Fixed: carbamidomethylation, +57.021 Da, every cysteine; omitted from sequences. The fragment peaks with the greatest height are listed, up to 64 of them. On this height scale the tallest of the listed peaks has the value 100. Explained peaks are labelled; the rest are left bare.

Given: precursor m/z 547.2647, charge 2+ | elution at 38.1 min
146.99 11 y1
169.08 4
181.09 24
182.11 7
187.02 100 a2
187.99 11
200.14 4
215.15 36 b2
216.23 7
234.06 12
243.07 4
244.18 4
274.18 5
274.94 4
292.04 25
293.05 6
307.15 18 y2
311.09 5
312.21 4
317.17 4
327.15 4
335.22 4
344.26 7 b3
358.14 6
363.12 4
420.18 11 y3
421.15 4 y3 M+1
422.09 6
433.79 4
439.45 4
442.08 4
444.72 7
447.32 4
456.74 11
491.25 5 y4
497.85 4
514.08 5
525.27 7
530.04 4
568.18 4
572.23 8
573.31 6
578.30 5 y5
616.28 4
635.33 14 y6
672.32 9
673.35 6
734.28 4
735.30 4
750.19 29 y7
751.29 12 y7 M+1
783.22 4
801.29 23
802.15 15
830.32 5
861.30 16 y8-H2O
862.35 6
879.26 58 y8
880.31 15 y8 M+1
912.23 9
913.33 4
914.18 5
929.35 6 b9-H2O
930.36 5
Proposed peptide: TLEDGSALCK
Posterior probability: 0.99
Calculated mass: 1092.5121 Da
Share of listed intensity explained: 51%
Backbone bonds with an ion: 8 of 9
Protein: Pyrimidine-nucleoside phosphorylase (pyn, D6GQN5)
Position in protein: 300-309
Organism: Filifactor alocis
Residues whose order the peaks leave open: T1-L2

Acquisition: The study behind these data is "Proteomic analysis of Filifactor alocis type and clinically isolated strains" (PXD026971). Organism of origin: Filifactor alocis. Conditions of this sample: material: cells; medium: fastidious anaerobe agar; time: 3 days; extract: tryptic digest (PreOmics iST). Cleaved with trypsin. Fragmentation by HCD; spectra measured on Orbitrap Fusion. The fragment scans are low resolution (about ±0.5 m/z).